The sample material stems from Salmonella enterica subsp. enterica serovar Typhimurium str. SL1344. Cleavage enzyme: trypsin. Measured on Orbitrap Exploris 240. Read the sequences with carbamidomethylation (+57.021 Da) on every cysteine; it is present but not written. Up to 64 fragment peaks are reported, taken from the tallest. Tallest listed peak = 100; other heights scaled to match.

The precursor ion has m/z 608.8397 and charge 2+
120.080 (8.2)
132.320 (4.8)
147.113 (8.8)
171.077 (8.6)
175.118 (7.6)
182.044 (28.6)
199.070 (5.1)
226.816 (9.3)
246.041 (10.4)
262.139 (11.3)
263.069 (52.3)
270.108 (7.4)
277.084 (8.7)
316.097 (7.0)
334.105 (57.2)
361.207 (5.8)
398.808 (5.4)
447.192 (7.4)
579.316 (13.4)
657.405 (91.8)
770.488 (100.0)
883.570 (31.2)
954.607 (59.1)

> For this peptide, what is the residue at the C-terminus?
That is arginine (R).

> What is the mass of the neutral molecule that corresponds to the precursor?
1215.665 Da = 2 × (m/z − 1.00728).

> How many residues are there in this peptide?
11 amino acid residues.

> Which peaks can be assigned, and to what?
{"175.118": "y1", "657.405": "y6", "770.488": "y7", "883.570": "y8", "954.607": "y9", "263.069": "b2", "334.105": "b3", "447.192": "b4", "199.070": "b2-CH4SO", "270.108": "b3-CH4SO", "316.097": "b3-H2O"}

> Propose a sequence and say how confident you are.
DM[+15.9949]ALIGQALIR - 0.99